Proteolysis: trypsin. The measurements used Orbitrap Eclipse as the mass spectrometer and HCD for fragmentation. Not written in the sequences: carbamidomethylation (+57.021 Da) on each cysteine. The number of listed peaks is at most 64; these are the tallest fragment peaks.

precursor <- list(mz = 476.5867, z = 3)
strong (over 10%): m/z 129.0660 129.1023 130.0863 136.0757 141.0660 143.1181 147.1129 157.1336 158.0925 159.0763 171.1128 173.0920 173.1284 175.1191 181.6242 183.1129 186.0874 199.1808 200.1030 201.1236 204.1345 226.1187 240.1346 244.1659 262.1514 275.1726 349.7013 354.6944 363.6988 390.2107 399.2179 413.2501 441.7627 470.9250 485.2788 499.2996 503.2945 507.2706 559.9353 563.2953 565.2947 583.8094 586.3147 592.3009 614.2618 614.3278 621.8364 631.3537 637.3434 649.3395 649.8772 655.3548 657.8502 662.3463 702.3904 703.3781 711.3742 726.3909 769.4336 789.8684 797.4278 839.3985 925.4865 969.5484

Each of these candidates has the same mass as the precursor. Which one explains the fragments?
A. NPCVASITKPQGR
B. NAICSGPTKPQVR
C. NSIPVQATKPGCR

Option B.

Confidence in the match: 0.99
Peaks accounted for:
175.1191 y1
499.2996 y4
413.2501 y7(2+)
441.7627 y8(2+)
969.5484 y9
485.2788 y9(2+)
565.2947 y10(2+)
621.8364 y11(2+)
186.0874 b2
158.0925 a2
Probably co-isolated: LNRPSSAAQLQSR (3+, m/z 476.60): y2 262.1514, y3 390.2107, y4 503.2945, y5 631.3537, b6 655.3548, y6 702.3904, b7 726.3909, b8 797.4278, b9 925.4865